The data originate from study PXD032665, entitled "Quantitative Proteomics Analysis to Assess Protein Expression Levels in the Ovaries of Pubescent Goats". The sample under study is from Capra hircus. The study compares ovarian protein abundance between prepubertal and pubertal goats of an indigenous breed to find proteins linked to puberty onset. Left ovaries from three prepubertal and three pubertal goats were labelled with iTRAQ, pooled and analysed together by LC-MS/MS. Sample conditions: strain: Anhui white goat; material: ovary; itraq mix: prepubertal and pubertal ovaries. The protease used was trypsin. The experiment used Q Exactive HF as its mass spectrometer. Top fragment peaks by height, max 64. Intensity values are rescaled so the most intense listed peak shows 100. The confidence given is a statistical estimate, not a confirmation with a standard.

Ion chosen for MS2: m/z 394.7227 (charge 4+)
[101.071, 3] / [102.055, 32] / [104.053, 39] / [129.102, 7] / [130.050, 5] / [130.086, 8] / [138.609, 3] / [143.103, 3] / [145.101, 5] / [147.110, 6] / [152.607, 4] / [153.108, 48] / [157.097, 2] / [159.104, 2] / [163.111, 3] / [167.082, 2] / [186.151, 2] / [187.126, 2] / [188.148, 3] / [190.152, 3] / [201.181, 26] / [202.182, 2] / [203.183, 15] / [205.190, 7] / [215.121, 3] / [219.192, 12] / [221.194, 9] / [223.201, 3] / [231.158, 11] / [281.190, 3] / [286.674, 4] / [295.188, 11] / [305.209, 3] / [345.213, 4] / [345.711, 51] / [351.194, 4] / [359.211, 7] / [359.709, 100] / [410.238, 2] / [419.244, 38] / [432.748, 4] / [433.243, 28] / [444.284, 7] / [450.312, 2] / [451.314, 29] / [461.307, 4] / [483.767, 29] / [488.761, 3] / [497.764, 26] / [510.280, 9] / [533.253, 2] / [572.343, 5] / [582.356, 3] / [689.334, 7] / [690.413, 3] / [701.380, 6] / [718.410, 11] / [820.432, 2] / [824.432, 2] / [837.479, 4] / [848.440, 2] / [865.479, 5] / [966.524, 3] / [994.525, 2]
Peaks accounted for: 451.314 is y1; 582.356 is y2; 461.307 is b1; 231.158 is b1^2; 295.188 is b2^2; 718.410 is b3; 359.709 is b3^2; 865.479 is b4; 433.243 is b4^2; 994.525 is b5; 497.764 is b5^2; 572.343 is b2-NH3; 286.674 is b2-NH3^2; 701.380 is b3-NH3; 351.194 is b3-NH3^2; 488.761 is b5-H2O^2; 690.413 is a3; 837.479 is a4; 966.524 is a5; 101.071 is Imm-Q; 102.055 is Imm-E; 104.053 is Imm-M; 305.209 is intact tag
Candidate sequences:
#1 (itraq8)-RQEFEMK(itraq8) - 99%
Calculated monoisotopic mass: 1574.8700 Da
Mass error: -5.3 ppm
Matched intensity: 48%
Measured neutral mass: 1574.862 Da
Stretches of unproven order: none